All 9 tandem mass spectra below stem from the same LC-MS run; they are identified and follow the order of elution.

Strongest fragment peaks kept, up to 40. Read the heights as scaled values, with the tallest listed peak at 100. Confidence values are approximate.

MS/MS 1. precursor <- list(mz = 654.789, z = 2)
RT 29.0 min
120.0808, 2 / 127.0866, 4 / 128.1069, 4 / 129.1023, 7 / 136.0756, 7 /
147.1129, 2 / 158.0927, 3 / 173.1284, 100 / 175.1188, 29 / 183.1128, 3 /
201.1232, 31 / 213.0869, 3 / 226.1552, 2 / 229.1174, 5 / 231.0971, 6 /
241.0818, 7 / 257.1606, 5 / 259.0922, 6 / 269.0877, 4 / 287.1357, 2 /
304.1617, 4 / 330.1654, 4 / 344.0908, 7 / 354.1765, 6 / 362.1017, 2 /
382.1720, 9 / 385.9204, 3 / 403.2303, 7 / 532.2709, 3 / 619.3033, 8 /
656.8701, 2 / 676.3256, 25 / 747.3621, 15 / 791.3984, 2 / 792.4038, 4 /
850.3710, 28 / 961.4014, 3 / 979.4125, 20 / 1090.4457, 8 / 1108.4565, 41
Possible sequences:
#1 TVEECAGSEVER 90%
Matched peaks: {"175.12": "y1", "304.16": "y2", "403.23": "y3", "532.27": "y4", "619.30": "y5", "676.33": "y6", "747.36": "y7", "850.37": "y8", "979.41": "y9", "1108.46": "y10", "201.12": "b2", "330.17": "b3", "158.09": "y1-NH3", "287.14": "y2-NH3", "961.40": "y9-H2O", "1090.45": "y10-H2O", "183.11": "b2-H2O", "173.13": "a2", "229.12": "int VE", "231.10": "int EE-CO", "241.08": "int EE-H2O", "259.09": "int EE", "344.09": "int EEC-H2O", "362.10": "int EEC"}

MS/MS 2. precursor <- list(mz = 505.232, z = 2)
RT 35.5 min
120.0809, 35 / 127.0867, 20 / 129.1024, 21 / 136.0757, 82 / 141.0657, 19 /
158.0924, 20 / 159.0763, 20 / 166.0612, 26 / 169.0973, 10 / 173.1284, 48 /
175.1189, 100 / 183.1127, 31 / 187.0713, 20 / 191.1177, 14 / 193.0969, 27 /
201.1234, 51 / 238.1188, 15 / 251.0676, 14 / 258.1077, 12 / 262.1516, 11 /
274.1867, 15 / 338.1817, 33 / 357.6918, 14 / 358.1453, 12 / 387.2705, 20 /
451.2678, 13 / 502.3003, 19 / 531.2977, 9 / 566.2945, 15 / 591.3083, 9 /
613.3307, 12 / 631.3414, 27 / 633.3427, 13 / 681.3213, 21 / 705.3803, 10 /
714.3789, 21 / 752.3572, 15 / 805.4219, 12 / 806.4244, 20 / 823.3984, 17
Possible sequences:
#1 ADAADDLYR 99%
Chemical formula: C42H64N12O17
Explained intensity: 40%
Matched peaks: {"175.12": "y1", "338.18": "y2", "451.27": "y3", "566.29": "y4", "681.32": "y5", "752.36": "y6", "823.40": "y7", "187.07": "b2", "258.11": "b3", "158.09": "y1-NH3", "159.08": "a2", "136.08": "Imm-Y"}

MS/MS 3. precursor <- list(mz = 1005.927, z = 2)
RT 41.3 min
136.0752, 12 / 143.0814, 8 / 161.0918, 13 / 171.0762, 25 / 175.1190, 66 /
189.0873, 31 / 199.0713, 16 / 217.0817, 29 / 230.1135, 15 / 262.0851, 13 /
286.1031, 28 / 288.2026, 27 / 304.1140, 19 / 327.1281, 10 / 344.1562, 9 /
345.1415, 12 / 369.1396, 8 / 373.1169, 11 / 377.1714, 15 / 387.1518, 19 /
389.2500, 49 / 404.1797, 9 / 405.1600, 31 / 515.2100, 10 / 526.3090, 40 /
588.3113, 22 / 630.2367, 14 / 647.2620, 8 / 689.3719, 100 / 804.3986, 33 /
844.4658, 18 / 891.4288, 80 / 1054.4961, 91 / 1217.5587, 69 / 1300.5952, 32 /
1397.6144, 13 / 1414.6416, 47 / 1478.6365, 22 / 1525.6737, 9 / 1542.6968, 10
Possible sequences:
#1 STDTQNM[Oxidation]YYSDYHTIR 99%
Chemical formula: C85H123N23O32S
Explained intensity: 90%
Matched peaks: {"175.12": "y1", "288.20": "y2", "389.25": "y3", "526.31": "y4", "689.37": "y5", "804.40": "y6", "891.43": "y7", "1054.50": "y8", "1217.56": "y9", "1478.64": "y11", "189.09": "b2", "304.11": "b3", "405.16": "b4", "647.26": "b6", "1300.60": "y10-CH4SO", "1414.64": "y11-CH4SO", "1542.70": "y12-CH4SO", "171.08": "b2-H2O", "286.10": "b3-H2O", "387.15": "b4-H2O", "515.21": "b5-H2O", "630.24": "b6-NH3", "161.09": "a2", "199.07": "int TD-H2O", "217.08": "int TD", "230.11": "int TQ", "262.09": "int NM[Oxidation]", "327.13": "int DTQ-H2O", "344.16": "int TQN", "345.14": "int DTQ", "136.08": "Imm-Y"}

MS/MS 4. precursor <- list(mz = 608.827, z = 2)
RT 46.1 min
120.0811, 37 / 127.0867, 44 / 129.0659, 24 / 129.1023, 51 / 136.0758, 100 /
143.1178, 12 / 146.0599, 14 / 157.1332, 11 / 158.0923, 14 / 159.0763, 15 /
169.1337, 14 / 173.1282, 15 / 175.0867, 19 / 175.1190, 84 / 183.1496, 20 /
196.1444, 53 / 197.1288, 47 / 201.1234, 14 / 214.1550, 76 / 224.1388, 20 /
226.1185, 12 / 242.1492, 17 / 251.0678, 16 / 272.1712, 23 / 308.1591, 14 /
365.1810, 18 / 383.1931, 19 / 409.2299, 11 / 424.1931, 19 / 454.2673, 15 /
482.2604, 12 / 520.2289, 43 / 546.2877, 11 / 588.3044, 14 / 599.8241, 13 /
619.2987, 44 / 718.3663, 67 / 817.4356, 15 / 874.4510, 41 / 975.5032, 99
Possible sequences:
#1 QITGVVVGCGQR 90%
Matched peaks: {"175.12": "y1", "520.23": "y5", "619.30": "y6", "718.37": "y7", "817.44": "y8", "874.45": "y9", "975.50": "y10", "242.15": "b2", "158.09": "y1-NH3", "224.14": "b2-H2O", "383.19": "b4-NH3", "482.26": "b5-NH3", "214.16": "a2", "599.82": "prec-H2O^2+", "159.08": "int TG"}

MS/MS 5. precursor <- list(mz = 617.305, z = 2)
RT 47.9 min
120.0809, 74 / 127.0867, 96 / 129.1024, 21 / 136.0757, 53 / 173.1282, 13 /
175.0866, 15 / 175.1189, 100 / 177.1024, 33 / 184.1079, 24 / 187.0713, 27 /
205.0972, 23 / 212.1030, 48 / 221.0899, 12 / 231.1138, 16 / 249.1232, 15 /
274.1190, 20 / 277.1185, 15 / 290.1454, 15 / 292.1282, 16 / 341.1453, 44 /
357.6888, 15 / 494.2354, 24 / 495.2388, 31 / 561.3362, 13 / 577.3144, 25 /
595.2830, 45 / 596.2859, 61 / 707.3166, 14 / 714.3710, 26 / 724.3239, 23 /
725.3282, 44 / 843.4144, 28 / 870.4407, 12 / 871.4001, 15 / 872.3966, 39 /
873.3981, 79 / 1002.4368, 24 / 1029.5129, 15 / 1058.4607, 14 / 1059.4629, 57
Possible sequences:
#1 GFSVEHCIVSR 90%
Matched peaks: {"175.12": "y1", "577.31": "y5", "714.37": "y6", "357.69": "y6^2+", "843.41": "y7", "1029.51": "y9", "205.10": "b2", "292.13": "b3", "873.40": "b8", "274.12": "b3-H2O", "177.10": "a2", "120.08": "Imm-F"}

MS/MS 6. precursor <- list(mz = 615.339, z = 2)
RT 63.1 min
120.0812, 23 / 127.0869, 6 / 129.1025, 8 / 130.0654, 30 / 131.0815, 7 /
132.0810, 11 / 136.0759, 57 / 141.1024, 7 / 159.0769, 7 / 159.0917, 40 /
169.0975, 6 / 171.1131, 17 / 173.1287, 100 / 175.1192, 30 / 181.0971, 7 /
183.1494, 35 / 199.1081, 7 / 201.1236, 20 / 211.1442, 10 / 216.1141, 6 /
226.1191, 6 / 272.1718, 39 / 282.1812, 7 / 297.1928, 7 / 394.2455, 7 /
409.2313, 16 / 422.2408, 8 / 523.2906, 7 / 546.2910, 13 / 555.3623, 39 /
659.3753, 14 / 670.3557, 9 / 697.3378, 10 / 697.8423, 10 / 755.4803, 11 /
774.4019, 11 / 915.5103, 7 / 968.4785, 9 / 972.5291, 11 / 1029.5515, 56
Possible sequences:
#1 SLGGGCSLPIAVR 90%
Matched peaks: {"175.12": "y1", "555.36": "y5", "755.48": "y7", "915.51": "y9", "972.53": "y10", "1029.55": "y11", "201.12": "b2", "173.13": "a2", "282.18": "int PIA"}

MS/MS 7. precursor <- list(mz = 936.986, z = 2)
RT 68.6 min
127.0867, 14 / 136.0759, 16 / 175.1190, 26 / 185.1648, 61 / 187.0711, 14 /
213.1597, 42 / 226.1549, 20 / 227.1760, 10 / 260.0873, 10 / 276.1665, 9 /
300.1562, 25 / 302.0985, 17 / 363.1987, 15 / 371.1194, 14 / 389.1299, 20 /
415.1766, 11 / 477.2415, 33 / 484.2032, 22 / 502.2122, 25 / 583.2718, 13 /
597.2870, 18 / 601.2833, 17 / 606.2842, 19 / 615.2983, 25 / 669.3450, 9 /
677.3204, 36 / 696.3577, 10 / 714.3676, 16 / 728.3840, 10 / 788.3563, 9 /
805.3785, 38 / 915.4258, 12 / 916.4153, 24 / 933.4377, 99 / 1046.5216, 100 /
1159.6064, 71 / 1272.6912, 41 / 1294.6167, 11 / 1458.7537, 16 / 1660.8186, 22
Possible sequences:
#1 VLSDGELLIQQAENSTR 99%
Chemical formula: C78H133N23O30
Explained intensity: 81%
Matched peaks: {"175.12": "y1", "276.17": "y2", "363.20": "y3", "477.24": "y4", "606.28": "y5", "677.32": "y6", "805.38": "y7", "933.44": "y8", "1046.52": "y9", "1159.61": "y10", "1272.69": "y11", "1458.75": "y13", "1660.82": "y15", "213.16": "b2", "601.28": "b6", "714.37": "b7", "788.36": "y7-NH3", "915.43": "y8-H2O", "916.42": "y8-NH3", "583.27": "b6-H2O", "696.36": "b7-H2O", "185.16": "a2", "187.07": "int GE", "227.18": "int LL", "260.09": "int SDG", "300.16": "int GEL", "302.10": "int DGE", "389.13": "int SDGE"}

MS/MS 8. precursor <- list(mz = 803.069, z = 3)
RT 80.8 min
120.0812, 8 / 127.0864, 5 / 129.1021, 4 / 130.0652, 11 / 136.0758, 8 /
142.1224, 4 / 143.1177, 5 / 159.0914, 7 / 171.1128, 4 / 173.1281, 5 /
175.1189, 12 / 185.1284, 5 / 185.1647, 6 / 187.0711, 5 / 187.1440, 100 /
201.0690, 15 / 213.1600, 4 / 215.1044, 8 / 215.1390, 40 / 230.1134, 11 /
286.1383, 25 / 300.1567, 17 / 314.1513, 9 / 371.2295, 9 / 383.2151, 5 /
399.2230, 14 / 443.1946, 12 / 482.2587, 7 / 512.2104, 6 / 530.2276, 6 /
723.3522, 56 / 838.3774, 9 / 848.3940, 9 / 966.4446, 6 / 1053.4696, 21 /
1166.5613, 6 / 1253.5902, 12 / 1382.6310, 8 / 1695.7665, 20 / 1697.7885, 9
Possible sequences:
#1 TIVDAIVPCIESISQDPNEHAR 90%
Matched peaks: {"175.12": "y1", "383.22": "y3", "723.35": "y6", "838.38": "y7", "966.44": "y8", "1053.47": "y9", "1166.56": "y10", "1253.59": "y11", "1382.63": "y12", "1695.77": "y15", "848.39": "y15^2+", "215.14": "b2", "482.26": "b5-H2O", "187.14": "a2", "185.13": "int AI", "185.16": "int IV-CO", "187.07": "int DA", "201.07": "int PC", "213.16": "int IV", "215.10": "int VD", "286.14": "int VDA", "300.16": "int DAI", "314.15": "int PCI", "399.22": "int IVDA", "443.19": "int PCIE", "530.23": "int PCIES"}

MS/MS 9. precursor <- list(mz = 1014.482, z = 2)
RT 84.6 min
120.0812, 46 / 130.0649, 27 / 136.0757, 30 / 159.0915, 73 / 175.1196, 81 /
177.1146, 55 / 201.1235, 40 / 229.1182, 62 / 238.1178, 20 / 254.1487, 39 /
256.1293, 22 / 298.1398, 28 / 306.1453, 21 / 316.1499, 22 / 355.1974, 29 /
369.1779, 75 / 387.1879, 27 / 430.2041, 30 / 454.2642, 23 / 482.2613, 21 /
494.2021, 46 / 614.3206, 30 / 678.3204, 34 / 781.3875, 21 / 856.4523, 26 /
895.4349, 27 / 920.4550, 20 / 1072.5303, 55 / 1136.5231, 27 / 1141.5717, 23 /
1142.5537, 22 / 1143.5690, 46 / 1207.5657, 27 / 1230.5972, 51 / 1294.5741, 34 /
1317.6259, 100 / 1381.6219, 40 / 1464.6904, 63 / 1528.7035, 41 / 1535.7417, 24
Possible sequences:
#1 LDLSAFSSASELEALGM[Oxidation]DR 99%
Chemical formula: C85H138N22O33S
Explained intensity: 68%
Matched peaks: {"175.12": "y1", "494.20": "y4", "678.32": "y6", "920.46": "y8", "1136.52": "y10", "1207.57": "y11", "1294.57": "y12", "1381.62": "y13", "1528.70": "y14", "229.12": "b2", "430.20": "y4-CH4SO", "614.32": "y6-CH4SO", "856.45": "y8-CH4SO", "1072.53": "y10-CH4SO", "1143.57": "y11-CH4SO", "1230.60": "y12-CH4SO", "1317.63": "y13-CH4SO", "1464.69": "y14-CH4SO", "1535.74": "y15-CH4SO", "482.26": "b5-H2O", "201.12": "a2", "298.14": "int DLS-H2O", "306.15": "int SAF", "316.15": "int DLS", "387.19": "int DLSA", "120.08": "Imm-F"}

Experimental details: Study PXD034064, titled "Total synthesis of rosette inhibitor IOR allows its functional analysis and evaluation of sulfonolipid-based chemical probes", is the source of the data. Proteins were proteolysed with trypsin.